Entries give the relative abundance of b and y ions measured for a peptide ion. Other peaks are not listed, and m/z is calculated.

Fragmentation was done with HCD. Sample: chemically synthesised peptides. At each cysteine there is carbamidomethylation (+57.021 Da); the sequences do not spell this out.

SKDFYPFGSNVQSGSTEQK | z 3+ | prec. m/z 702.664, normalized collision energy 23
(147.113 6.2) y1,(216.134 4.7) b2
(275.171 7.8) y2,(331.161 3.1) b3
(369.676 3.1) b6²⁺,(432.707 15.6) y8²⁺
(471.721 1.6) b8²⁺,(478.230 9.4) b4
(482.241 10.9) y9²⁺,(505.262 4.7) y4
(539.262 4.7) y10²⁺,(572.259 12.5) b10²⁺
(592.294 6.2) y5,(611.289 7.8) y12²⁺
(621.793 35.9) b11²⁺,(641.293 65.6) b5
(649.315 35.9) y6,(684.823 6.2) y13²⁺
(685.822 18.8) b12²⁺,(729.338 10.9) b13²⁺
(733.350 100.0) y14²⁺,(736.347 89.1) y7
(738.346 6.2) b6,(814.881 10.9) y15²⁺
(864.406 70.3) y8,(885.414 9.4) b7
(942.436 4.7) b8,(963.474 12.5) y9
(1029.468 6.2) b9,(1077.517 4.7) y10
(1143.510 20.3) b10,(1221.571 4.7) y12
(1242.579 10.9) b11

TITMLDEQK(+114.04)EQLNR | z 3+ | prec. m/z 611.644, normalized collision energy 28
(175.119 16.0) y1,(215.139 36.0) b2
(289.162 12.0) y2,(316.187 6.0) b3
(402.246 16.0) y3,(447.227 5.0) b4
(451.246 4.0) y6²⁺,(515.275 3.0) y7²⁺
(530.305 19.0) y4,(579.797 8.0) y8²⁺
(637.310 20.0) y9²⁺,(659.347 33.0) y5
(693.852 38.0) y10²⁺,(759.372 22.0) y11²⁺
(804.381 4.0) b7,(809.896 100.0) y12²⁺
(866.438 5.0) y13²⁺,(901.485 19.0) y6
(1029.544 10.0) y7,(1158.586 8.0) y8
(1273.613 17.0) y9,(1386.697 7.0) y10

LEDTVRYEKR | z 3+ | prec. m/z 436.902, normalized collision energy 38
(175.119 100.0) y1,(243.134 11.0) b2
(303.214 94.0) y2,(376.214 6.0) y5²⁺
(425.748 8.0) y6²⁺,(432.257 7.0) y3
(476.272 85.0) y7²⁺,(533.786 79.0) y8²⁺
(567.793 2.0) b9²⁺,(595.320 30.0) y4
(598.307 94.0) y9²⁺

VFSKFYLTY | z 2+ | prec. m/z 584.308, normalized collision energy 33
(182.081 100.0) y1,(247.144 29.0) b2
(283.129 78.0) y2,(334.176 4.0) b3
(396.213 2.0) y3,(462.271 5.0) b4
(559.276 2.0) y4,(609.340 11.0) b5
(706.345 1.0) y5,(772.403 21.0) b6
(834.440 5.0) y6,(885.487 25.0) b7
(921.472 35.0) y7,(986.535 6.0) b8
(1068.540 11.0) y8

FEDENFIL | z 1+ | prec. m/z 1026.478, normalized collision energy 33
(245.186 13.0) y2,(277.118 52.0) b2
(392.145 90.0) b3,(521.188 43.0) b4
(635.231 79.0) b5,(782.299 100.0) b6

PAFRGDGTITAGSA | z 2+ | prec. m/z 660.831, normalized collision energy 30
(169.097 10.8) b2,(177.087 56.9) y2
(234.108 36.9) y3,(305.146 15.4) y4
(401.696 20.0) b8²⁺,(406.193 27.7) y5
(458.238 32.3) b9²⁺,(472.267 6.2) b4
(508.762 81.5) b10²⁺,(519.277 4.6) y6
(544.280 32.3) b11²⁺,(572.791 46.1) b12²⁺
(616.307 18.5) b13²⁺,(644.315 20.0) b6
(701.337 3.1) b7,(802.384 46.1) b8
(915.468 100.0) b9,(1016.516 50.8) b10
(1087.553 41.5) b11,(1144.575 36.9) b12
(1152.564 7.7) y12,(1223.601 4.6) y13

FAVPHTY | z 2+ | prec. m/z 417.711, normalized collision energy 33
(182.081 17.0) y1,(219.113 91.0) b2
(283.129 10.0) y2,(420.188 60.0) y3
(517.241 100.0) y4,(616.309 19.0) y5
(687.346 11.0) y6

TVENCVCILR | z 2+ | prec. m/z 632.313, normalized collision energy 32
(175.119 20.0) y1,(201.123 52.0) b2
(288.203 18.0) y2,(330.166 6.0) b3
(401.287 12.0) y3,(410.712 3.0) y6²⁺
(444.209 3.0) b4,(467.733 2.0) y7²⁺
(561.318 54.0) y4,(604.240 3.0) b5
(660.386 32.0) y5,(820.417 29.0) y6
(934.460 49.0) y7,(1063.502 100.0) y8
(1162.571 2.0) y9

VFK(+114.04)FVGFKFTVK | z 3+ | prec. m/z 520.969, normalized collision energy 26
(147.113 12.0) y1,(246.181 2.0) y2
(247.144 14.0) b2,(385.234 2.0) y6²⁺
(413.745 7.0) y7²⁺,(463.279 2.0) y8²⁺
(489.282 10.0) b3,(494.297 4.0) y4
(536.813 15.0) y9²⁺,(636.350 6.0) b4
(657.882 100.0) y10²⁺,(707.898 3.0) b11²⁺
(731.416 87.0) y11²⁺,(735.419 4.0) b5
(769.461 2.0) y6,(826.482 13.0) y7
(925.551 5.0) y8,(939.509 2.0) b7
(1072.619 4.0) y9

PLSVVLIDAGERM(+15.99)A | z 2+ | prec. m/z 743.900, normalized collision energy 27
(211.144 51.7) b2,(237.090 3.4) y2
(298.176 54.0) b3,(393.191 10.3) y3
(397.245 68.9) b4,(496.313 72.4) b5
(522.234 5.7) y4,(545.782 1.1) y10²⁺
(579.255 31.0) y5,(609.397 54.0) b6
(625.859 3.4) b12²⁺,(650.293 44.8) y6
(699.376 12.6) b13²⁺,(722.481 14.9) b7
(765.320 83.9) y7,(837.508 11.5) b8
(878.404 80.5) y8,(991.488 100.0) y9
(1090.556 67.8) y10,(1189.625 14.9) y11
(1250.710 3.4) b12,(1276.657 52.9) y12
(1389.741 5.7) y13

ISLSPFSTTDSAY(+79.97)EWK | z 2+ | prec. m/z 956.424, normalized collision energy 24
(147.113 5.0) y1,(201.123 13.0) b2
(314.207 6.0) b3,(333.192 6.0) y2
(401.239 26.0) b4,(645.361 6.0) b6
(705.264 2.0) y4,(756.308 100.0) y12²⁺
(776.302 2.0) y5,(799.824 49.0) y13²⁺
(856.366 15.0) y14²⁺,(863.333 9.0) y6
(899.882 9.0) y15²⁺,(978.360 7.0) y7
(1079.408 13.0) y8,(1180.456 14.0) y9
(1267.488 19.0) y10,(1414.556 9.0) y11
(1511.609 48.0) y12,(1598.641 6.0) y13

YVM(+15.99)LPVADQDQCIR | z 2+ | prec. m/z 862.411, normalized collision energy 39
(175.119 35.0) y1,(263.139 90.0) b2
(288.203 8.0) y2,(410.174 88.0) b3
(448.234 11.0) y3,(576.292 91.0) y4
(691.319 11.0) y5,(819.378 75.0) y6
(934.405 21.0) y7,(1005.442 38.0) y8
(1104.510 15.0) y9,(1201.563 100.0) y10
(1314.647 13.0) y11

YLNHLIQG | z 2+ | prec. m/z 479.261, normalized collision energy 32
(204.098 24.0) y2,(277.155 8.0) b2
(321.174 6.0) b5²⁺,(377.716 2.0) b6²⁺
(391.198 3.0) b3,(528.257 46.0) b4
(641.341 100.0) b5,(681.368 5.0) y6
(754.425 36.0) b6